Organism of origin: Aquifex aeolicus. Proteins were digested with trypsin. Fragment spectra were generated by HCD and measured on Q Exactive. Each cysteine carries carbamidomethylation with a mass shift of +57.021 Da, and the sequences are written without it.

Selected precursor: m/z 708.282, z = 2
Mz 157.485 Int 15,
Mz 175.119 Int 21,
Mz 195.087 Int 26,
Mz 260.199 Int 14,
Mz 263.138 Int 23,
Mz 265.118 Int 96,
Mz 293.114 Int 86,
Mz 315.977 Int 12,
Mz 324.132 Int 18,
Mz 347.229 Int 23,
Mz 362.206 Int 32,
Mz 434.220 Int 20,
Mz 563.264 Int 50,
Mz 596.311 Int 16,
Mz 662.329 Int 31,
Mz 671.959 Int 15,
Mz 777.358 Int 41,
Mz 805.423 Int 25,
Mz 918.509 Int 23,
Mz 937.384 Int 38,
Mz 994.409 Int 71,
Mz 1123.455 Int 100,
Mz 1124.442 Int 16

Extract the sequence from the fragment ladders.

Precursor at m/z 708.282 and 2+, hence neutral mass 1414.549 Da.

Series: y; read from: C-terminus; start: water plus a proton (19.018):
y1 175.119: +156.101 = R
y3 434.220: +259.101 = possibly C(+57.02) + V, or M + Q (order not shown)
y4 563.264: +129.044 = E
y5 662.329: +99.065 = V
y6 777.358: +115.029 = D
y7 937.384: +160.026 = C(+57.02)
y8 994.409: +57.025 = G
y9 1123.455: +129.046 = E
MH+ exceeds the last y ion by 292.10, corresponding to possibly E + Y (order not shown)

Putting the steps together: <gap 292.10>EGCDVE<gap 259.101>R. This is not a full sequence.

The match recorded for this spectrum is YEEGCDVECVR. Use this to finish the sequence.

- YE: calculated 292.106, observed 292.10
- C[+57.0215]V: calculated 259.099, observed 259.101
The peptide's calculated mass is 1414.549 Da.

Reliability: high
Annotated peaks: 1123.455 -> y9, 265.118 -> a2, 293.114 -> b2, 994.409 -> y8, 563.264 -> y4, 777.358 -> y6, 937.384 -> y7, 662.329 -> y5, 175.119 -> y1, 434.220 -> y3